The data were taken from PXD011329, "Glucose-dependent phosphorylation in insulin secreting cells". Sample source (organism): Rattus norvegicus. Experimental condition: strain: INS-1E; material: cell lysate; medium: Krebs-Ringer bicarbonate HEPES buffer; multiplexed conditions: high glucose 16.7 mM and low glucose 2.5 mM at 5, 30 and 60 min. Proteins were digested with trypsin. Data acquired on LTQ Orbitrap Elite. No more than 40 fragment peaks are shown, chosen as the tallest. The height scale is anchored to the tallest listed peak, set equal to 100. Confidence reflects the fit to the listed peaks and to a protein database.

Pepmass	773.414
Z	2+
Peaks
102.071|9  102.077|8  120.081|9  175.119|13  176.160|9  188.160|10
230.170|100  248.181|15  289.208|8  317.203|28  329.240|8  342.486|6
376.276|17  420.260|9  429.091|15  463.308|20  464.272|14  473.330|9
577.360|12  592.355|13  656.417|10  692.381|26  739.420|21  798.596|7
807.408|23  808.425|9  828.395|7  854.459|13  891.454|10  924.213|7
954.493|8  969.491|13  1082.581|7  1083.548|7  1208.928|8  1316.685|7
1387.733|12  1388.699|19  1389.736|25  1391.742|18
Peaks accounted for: 120.08 (Imm-F) | 230.17 (cleaved tag) | 289.21 (a1) | 317.20 (b1) | 376.28 (y1) | 463.31 (y2) | 464.27 (b2) | 577.36 (b3) | 592.36 (y3) | 692.38 (b4) | 739.42 (y4) | 807.41 (b5) | 854.46 (y5) | 954.49 (b6) | 969.49 (y6)
What it could be:
#1 [TMT6plex]-SFLDDFESK[TMT6plex] | 99%
Modifications: a TMT 6/10/11-plex tag on the N-terminus and a TMT 6/10/11-plex tag on K9
Chemical formula: C65[13C]8H110N12[15N]2O22
Calculated monoisotopic mass: 1544.8128 Da
Cleavages seen: 8 of 8
Precursor neutral mass: 1544.813 Da
Stretches of unproven order: none